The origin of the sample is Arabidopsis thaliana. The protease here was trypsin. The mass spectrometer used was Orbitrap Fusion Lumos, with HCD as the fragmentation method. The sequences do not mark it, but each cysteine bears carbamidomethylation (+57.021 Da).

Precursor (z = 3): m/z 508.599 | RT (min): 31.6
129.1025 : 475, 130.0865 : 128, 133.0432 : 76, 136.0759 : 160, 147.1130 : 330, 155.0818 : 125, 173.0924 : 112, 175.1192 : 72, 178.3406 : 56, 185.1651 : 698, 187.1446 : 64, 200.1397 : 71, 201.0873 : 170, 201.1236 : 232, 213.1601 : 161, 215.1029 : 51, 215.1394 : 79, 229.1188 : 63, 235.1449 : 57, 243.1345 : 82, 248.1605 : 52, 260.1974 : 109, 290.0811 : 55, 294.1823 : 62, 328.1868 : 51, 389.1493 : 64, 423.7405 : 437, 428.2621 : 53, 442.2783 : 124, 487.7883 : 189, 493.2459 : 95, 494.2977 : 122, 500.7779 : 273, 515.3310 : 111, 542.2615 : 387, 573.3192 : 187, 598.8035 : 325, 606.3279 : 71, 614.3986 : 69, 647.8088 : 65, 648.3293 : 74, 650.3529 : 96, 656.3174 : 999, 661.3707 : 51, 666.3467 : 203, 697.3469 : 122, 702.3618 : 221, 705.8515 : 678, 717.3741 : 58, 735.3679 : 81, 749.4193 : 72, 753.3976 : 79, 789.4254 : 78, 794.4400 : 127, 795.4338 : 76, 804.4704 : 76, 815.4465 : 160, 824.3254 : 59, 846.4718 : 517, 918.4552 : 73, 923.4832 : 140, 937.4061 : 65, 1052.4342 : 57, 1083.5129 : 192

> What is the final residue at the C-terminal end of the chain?
K, lysine.

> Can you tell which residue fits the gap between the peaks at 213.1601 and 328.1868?
The match is aspartate (D): gap 115.0267, residue mass 115.0269.

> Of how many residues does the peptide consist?
Peptide length = 13 residues.

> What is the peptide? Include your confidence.
IVDICEKGDSFIK, 99%

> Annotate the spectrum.
129.10 → y1-H2O
130.09 → y1-NH3
133.04 → imm(C(cam))
147.11 → y1
185.17 → a2
201.12 → DI-CO internal
213.16 → b2
215.10 → VD internal
229.12 → DI internal
260.20 → y2
290.08 → CE internal
328.19 → b3
389.15 → DIC internal
494.30 → y4
542.26 → y9 2+
598.80 → y10 2+
647.81 → y11-NH3 2+
656.32 → y11 2+
666.35 → y6
705.85 → y12 2+
794.44 → y7
923.48 → y8
1083.51 → y9

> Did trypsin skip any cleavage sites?
Missed cleavage count: 1; located after K7.

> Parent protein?
ERBB-3 BINDING PROTEIN 1 (EBP1, Q96327), residues 47 to 59.

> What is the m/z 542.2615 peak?
The peak at m/z 542.2615 is y9 2+: the last 9 residues (CEKGDSFIK), charge 2+.